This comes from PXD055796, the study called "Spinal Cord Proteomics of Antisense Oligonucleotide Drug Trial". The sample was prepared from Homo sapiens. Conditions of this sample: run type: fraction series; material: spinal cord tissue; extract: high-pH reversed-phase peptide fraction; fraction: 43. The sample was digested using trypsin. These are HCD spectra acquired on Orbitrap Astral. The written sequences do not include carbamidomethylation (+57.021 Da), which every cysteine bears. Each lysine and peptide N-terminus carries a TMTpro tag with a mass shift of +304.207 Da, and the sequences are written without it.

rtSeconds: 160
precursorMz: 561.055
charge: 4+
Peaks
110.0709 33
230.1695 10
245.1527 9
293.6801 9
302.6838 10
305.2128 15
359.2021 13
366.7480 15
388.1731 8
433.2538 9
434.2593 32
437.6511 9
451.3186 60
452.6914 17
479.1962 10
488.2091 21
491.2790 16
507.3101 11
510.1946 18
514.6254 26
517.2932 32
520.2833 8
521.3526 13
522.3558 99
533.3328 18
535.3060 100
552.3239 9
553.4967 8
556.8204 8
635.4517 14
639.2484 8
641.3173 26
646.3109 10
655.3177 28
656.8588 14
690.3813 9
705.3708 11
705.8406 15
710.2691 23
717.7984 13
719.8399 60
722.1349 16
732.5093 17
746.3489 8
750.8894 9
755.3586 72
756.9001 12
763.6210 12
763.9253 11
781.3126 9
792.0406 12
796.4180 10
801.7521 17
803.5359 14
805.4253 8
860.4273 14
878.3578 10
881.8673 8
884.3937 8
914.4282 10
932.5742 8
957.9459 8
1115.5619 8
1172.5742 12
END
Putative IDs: {"ETPPAEGEGHEAPIAK": "99%"}
PTMs: only the fixed ones; Molecular formula: C86[13C]14H159N21[15N]4O32; Theoretical neutral mass: 2240.1934 Da; Bond coverage: 12 of 15; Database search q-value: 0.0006; Order taken from the database: A5-E6, G7-E8, P13-I14
Assigned peaks: {"110.07": "immonium H", "305.21": "tag ion", "366.75": "y4++", "434.26": "b1", "451.32": "y1", "507.31": "a2", "517.29": "b2-H2O", "522.36": "y2", "535.31": "b2", "646.31": "b10-H2O++", "655.32": "b10++", "656.86": "y10++", "719.84": "b11++", "746.35": "b12-H2O++", "755.36": "b12++", "756.90": "y12++", "796.42": "y13-H2O++", "803.54": "y5", "805.43": "y13++", "860.43": "b14++", "932.57": "y6", "1115.56": "b8", "1172.57": "b9"}